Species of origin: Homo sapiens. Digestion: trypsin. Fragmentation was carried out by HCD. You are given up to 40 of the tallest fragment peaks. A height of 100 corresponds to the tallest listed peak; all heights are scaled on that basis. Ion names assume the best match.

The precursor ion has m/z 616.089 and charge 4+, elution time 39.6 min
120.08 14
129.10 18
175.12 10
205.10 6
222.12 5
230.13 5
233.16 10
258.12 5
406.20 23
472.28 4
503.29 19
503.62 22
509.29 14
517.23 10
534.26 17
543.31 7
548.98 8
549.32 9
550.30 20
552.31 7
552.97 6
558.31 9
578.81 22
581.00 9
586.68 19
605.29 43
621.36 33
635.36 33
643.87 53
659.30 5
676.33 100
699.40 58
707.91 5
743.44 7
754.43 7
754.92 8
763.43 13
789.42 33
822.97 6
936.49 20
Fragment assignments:
- y1 +R, 175.12
- y4 +GSS, 406.20
- y5 +Q, 534.26
- y6 +A, 605.29
- y7 +A, 676.33
- y8 +I, 789.42
- y9 +F, 936.49
- b10^2, 550.30
- b11^2 +G, 578.81
- b12^2 +L, 635.36
- b13^2 +K, 699.40
- b14^2 +Q, 763.43
- b14^3, 509.29
- b15^3 +F, 558.31
- y5-17, 517.23
- y7-17, 659.30
- b14-18^2, 754.43
- b14-17^2, 754.92
- a2, 129.10
- Imm-F, 120.08
Call: GVLRRGMTVEGLKQFIAAQGSSR
How sure: 99%
Modifications: none
Elemental formula: C105H181N35O31S
Bond coverage: 11 of 22
Protein: Bifunctional glutamate/proline--tRNA ligase (EPRS1, P07814)
Residues: 460-482
Taxon: Homo sapiens
Order taken from the database: G1-E10, G20-S22